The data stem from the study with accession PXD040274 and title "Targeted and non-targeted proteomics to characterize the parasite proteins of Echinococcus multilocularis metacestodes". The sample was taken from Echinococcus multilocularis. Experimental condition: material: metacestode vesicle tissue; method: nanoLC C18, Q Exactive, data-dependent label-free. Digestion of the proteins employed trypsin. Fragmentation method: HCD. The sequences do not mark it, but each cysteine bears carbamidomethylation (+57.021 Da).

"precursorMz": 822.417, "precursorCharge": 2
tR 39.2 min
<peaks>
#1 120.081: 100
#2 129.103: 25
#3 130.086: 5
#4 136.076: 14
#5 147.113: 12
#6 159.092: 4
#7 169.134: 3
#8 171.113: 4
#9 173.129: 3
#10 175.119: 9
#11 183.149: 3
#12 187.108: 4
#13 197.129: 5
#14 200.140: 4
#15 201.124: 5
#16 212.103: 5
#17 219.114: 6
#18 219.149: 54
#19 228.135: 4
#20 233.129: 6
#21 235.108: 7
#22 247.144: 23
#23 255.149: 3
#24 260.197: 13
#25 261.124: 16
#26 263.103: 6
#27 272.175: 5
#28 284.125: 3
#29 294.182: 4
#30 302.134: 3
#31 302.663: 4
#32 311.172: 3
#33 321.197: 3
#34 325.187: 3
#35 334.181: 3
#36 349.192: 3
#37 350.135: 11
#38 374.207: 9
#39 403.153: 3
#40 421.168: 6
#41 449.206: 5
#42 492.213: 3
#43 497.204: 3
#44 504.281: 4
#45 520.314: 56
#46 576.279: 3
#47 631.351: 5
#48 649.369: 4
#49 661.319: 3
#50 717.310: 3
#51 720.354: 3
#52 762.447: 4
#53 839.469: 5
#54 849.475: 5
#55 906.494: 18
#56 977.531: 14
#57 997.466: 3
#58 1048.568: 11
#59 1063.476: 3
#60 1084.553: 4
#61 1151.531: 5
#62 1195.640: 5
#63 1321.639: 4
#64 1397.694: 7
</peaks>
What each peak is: imm(F) 120.081, y4 520.314, a2 219.149, y1-H2O 129.103, b2 247.144, y8 906.494, int PY 261.124, imm(Y) 136.076, y9 977.531, y2 260.197, y1 147.113, y10 1048.568, int SDF 350.135, int PYI 374.207, y13 1397.694, int DF-CO 235.108, int FA 219.114, int DF 263.103, int PY-CO 233.129, b4 449.206, y7 849.475, y1-NH3 130.086, y5-H2O 631.351, int SL 201.124, y11 1195.640, int VS 187.108, y6 762.447, int VSD 302.134, b3 334.181, int SL-CO 173.129, int VSD-H2O 284.125
Top hit: FVSDFAAGSLEPYIK (prob. 99%)
Molecular formula: C78H114N16O23
Monoisotopic mass: 1642.8243 Da
Matched intensity: 78%